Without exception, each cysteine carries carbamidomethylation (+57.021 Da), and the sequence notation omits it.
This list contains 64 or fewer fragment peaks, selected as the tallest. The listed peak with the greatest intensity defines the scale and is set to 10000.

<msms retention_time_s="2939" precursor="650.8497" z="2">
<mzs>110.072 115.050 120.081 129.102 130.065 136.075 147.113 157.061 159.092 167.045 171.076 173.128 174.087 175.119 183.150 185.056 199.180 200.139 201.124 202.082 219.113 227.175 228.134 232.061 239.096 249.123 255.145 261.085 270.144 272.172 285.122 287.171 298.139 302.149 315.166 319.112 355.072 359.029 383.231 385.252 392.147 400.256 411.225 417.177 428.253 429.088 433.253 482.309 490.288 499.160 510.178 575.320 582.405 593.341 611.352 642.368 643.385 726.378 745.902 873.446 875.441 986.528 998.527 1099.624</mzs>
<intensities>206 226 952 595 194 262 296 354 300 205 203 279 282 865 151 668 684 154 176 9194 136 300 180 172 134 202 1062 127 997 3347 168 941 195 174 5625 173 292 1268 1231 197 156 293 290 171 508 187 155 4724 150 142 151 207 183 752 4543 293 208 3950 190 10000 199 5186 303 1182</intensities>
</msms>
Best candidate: SNLLFDEPIPR, secure
PTMs: none; Calculated monoisotopic mass: 1299.6823 Da; Precursor mass error: +2.0 ppm; Intensity explained: 84%; Backbone bonds with an ion: 9 of 10; Source protein: Zinc finger protein 704 (ZNF704, Q6ZNC4); Observed mass: 1299.685 Da; Residues whose order the peaks leave open: S1-N2
Marked peaks: 873.446 [y7]; 202.082 [b2]; 315.166 [b3]; 986.528 [y8]; 482.309 [y4]; 611.352 [y5]; 726.378 [y6]; 272.172 [y2]; 1099.624 [y9]; 255.145 [y2-NH3]; 120.081 [imm(F)]; 287.171 [a3]; 175.119 [y1]; 593.341 [y5-H2O]; 199.180 [int. LL-CO]; 185.056 [b2-NH3]; 428.253 [b4]; 227.175 [int. LL]; 400.256 [a4]; 411.225 [b4-NH3]; 174.087 [a2]; 575.320 [b5]; 385.252 [y3]; 298.139 [b3-NH3]; 228.134 [int. NL]; 392.147 [int. FDE]; 200.139 [int. NL-CO]

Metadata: Organism(s): Homo sapiens. Fragmentation mode: HCD.